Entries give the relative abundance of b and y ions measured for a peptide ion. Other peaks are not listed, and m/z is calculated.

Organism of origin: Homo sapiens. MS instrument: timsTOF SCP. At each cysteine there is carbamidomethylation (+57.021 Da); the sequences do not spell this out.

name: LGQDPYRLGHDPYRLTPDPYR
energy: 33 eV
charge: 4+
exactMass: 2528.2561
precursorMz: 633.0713
m/z RelativeIntensity Ion
299.171 155 b3
338.182 78 y2
374.685 131 y6^2
414.198 20 b4
435.235 1000 y3
500.764 137 b9^2
569.294 104 b10^2
590.809 175 y9^2
626.807 260 b11^2
639.336 483 y10^2
647.315 84 y5
696.849 171 y11^2
793.889 117 y13^2
830.416 67 b7
850.431 211 y14^2
1000.521 137 b9

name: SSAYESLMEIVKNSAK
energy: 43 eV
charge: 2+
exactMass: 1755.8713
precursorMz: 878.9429
m/z RelativeIntensity Ion
246.108 115 b3
305.182 615 y3
409.172 577 b4
419.225 603 y4
538.214 333 b5
547.320 680 y5
625.246 718 b6
646.388 397 y6
738.330 641 b7
759.472 256 y7
869.371 500 b8
888.515 1000 y8
998.414 295 b9
1019.555 718 y9
1132.639 128 y10

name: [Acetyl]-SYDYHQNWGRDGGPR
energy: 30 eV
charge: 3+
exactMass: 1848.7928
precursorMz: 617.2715
m/z RelativeIntensity Ion
272.172 477 y2
293.113 536 b2
329.175 379 y6^2
357.686 660 y7^2
386.215 778 y4
408.140 516 b3
450.725 601 y8^2
501.242 301 y5
507.747 131 y9^2
571.776 680 y10^2
640.306 1000 y11^2
708.262 418 b5
714.364 190 y7
721.837 556 y12^2
732.800 569 b11^2
779.351 229 y13^2
789.821 373 b13^2
836.321 131 b6
860.882 451 y14^2
950.364 163 b7
1193.465 150 b9

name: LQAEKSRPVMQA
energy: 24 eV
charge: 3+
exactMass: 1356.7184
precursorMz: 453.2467
m/z RelativeIntensity Ion
242.150 667 b2
313.187 526 b3
407.233 1000 b7^2
442.230 494 b4
458.755 429 y8^2
505.293 680 b9^2
570.813 660 b10^2
634.843 340 b11^2
788.408 423 y7

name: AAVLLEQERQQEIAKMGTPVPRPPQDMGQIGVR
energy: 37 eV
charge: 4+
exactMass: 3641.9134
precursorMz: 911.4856
m/z RelativeIntensity Ion
242.150 724 b3
355.234 545 b4
444.293 297 y4
468.318 414 b5
597.361 200 b6
599.306 1000 y11^2
633.844 262 b11^2
698.365 297 b12^2
725.419 241 b7
725.883 365 y13^2
754.907 310 b13^2
760.413 372 y7
790.426 490 b14^2
823.943 386 y15^2
874.467 255 y16^2
902.978 359 y17^2
968.498 172 y18^2
1010.563 331 b9
1032.546 207 y19^2

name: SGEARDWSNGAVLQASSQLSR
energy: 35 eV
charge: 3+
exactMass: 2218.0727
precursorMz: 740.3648
m/z RelativeIntensity Ion
375.235 561 y3
438.730 623 y8^2
495.272 694 y9^2
502.215 479 b9^2
503.294 490 y4
530.726 1000 b10^2
566.244 521 b11^2
590.326 204 y5
616.269 531 b6
672.321 918 b13^2
677.358 735 y6
736.350 571 b14^2
748.395 643 y7
802.348 551 b7
876.453 357 y8
889.380 490 b8
989.537 255 y9
1060.444 275 b10